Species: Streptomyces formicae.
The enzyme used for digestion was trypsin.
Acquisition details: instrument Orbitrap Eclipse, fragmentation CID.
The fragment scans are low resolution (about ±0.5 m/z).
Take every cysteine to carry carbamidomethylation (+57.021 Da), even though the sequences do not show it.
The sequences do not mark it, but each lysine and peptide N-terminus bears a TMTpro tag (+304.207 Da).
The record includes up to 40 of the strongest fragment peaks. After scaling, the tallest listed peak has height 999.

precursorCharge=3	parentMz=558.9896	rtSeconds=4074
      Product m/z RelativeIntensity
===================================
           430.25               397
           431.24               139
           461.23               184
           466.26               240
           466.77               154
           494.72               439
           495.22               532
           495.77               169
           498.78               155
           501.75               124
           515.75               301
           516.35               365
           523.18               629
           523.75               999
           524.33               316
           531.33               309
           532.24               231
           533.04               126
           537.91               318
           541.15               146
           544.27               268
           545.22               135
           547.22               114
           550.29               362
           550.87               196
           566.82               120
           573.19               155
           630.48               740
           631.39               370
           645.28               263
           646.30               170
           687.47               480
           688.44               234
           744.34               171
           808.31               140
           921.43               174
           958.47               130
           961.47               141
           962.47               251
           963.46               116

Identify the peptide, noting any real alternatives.
1. LIVGPM[Oxidation]VTNPGTR 0.99

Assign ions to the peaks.
y4 (430.25) | y5 (544.27) | y6 (645.28) | y7 (744.34) | y9^2 (495.22) | y10^2 (523.75) | b2 (531.33) | b3 (630.48) | b4 (687.47) | b6^2 (466.26) | b7^2 (515.75) | b8^2 (566.82) | y4 M+1 (431.24) | b3 M+1 (631.39) | b4 M+1 (688.44)

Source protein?
N5,N10-methylenetetrahydromethanopterin reductase-related protein (KY5_6757, A0A291QK15), residues 57 to 69.

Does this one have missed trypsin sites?
No missed cleavages.

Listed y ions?
y4, y5, y6, y7, y9 and y10.

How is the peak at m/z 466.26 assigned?
Peak at m/z 466.26, assigned b6^2: the first 6 residues (LIVGPM), charge 2+.